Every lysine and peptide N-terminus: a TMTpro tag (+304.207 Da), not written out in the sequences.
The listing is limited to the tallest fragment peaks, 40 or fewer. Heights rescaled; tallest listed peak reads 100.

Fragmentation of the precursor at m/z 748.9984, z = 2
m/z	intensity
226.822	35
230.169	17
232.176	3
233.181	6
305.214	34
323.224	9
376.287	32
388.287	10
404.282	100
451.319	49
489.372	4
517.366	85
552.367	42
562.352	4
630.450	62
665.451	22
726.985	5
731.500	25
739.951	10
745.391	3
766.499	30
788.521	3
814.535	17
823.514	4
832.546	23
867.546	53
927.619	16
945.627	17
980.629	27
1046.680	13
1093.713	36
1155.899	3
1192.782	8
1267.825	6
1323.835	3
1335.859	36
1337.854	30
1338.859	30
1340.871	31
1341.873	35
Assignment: VLITTLTK
P(correct): 99%
Error: -0.8 ppm
Matched intensity: 70%
Backbone bonds with an ion: 7 of 7
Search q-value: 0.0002
Protein's organism: Bdellovibrio bacteriovorus
Observed mass: 1495.982 Da
Peak identities: 404.282 b1, 517.366 b2, 630.450 b3, 867.546 y5, 451.319 y1, 552.367 y2, 1093.713 y7, 305.214 whole tag, 376.287 a1, 766.499 y4, 980.629 y6, 731.500 b4, 832.546 b5, 665.451 y3, 945.627 b6, 814.535 b5-H2O, 927.619 b6-H2O, 1046.680 b7, 489.372 a2

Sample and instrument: In terms of species, the sample is from Bdellovibrio bacteriovorus HD100. Recorded for this sample: strain: HD100 and K-12 MG1655; material: cell pellet; genotype: wild type; medium: Ca/HEPES buffer. The digestion used trypsin. Mass spectrometer: Orbitrap Fusion Lumos.